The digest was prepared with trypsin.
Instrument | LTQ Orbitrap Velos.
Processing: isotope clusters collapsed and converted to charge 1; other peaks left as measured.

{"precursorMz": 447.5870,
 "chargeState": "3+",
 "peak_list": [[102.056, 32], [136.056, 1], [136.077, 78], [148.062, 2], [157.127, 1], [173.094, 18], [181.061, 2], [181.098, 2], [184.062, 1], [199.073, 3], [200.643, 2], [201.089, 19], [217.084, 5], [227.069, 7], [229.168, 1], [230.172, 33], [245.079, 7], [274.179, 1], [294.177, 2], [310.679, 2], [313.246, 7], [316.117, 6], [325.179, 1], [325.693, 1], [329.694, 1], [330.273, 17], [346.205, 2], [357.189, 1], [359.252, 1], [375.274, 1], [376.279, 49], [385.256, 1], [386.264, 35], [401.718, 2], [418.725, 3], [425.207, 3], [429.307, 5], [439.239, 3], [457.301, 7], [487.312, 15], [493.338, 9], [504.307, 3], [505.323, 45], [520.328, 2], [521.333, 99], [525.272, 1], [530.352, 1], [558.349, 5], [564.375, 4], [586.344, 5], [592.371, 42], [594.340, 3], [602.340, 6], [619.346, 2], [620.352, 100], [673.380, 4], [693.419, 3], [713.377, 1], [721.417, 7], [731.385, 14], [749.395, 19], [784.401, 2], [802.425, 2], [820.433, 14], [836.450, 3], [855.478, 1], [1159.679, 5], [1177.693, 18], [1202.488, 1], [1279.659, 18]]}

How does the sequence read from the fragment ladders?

The precursor has m/z 447.5870 and charge 3+, which gives a neutral mass of 1339.739 Da.

The y series goes from the C-terminus, and its starting value is water plus a proton (19.018):
y1 376.279: +357.261 = K(+229.16)
y2 505.323: +129.044 = E
y3 620.352: +115.029 = D
y4 749.395: +129.043 = E
y5 820.433: +71.038 = A
y6 1177.693: +357.260 = K(+229.16)
From the final y ion to the whole peptide (MH+): 163.05 = Y

b series, N-terminal end first, starting from the mass of a proton (1.007):
b2 521.333: +520.326 = possibly K(+229.16) + Y (order not shown)
b3 592.371: +71.038 = A
b4 721.417: +129.046 = E
b5 836.450: +115.033 = D
Interval from the last b ion to the full peptide (MH+ less H2O): 486.29 = possibly E + K(+229.16) (order not shown)

YK(tmt)AEDEK(tmt) is the matched peptide, and its calculated mass is 1339.739 Da.

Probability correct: 0.99
Peak annotations: E immonium 102.06 | Y immonium 136.08 | AE-CO internal 173.09 | AE internal 201.09 | ED-CO internal 217.08 | ED-H2O internal 227.07 | tag ion 230.17 | ED internal 245.08 | y3++ 310.68 | AED internal 316.12 | y1-NH3 359.25 | y1 376.28 | y5-H2O++ 401.72 | b5++ 418.73 | K(tmt)A internal 429.31 | y2-H2O 487.31 | a2 493.34 | b2-NH3 504.31 | y2 505.32 | b2 521.33 | K(tmt)AE internal 558.35 | a3 564.38 | b3 592.37 | y3-H2O 602.34 | y3 620.35 | K(tmt)AED internal 673.38 | a4 693.42 | b4 721.42 | y4-H2O 731.39 | y4 749.40 | y5-H2O 802.43 | y5 820.43 | b5 836.45 | y6-H2O 1159.68 | y6 1177.69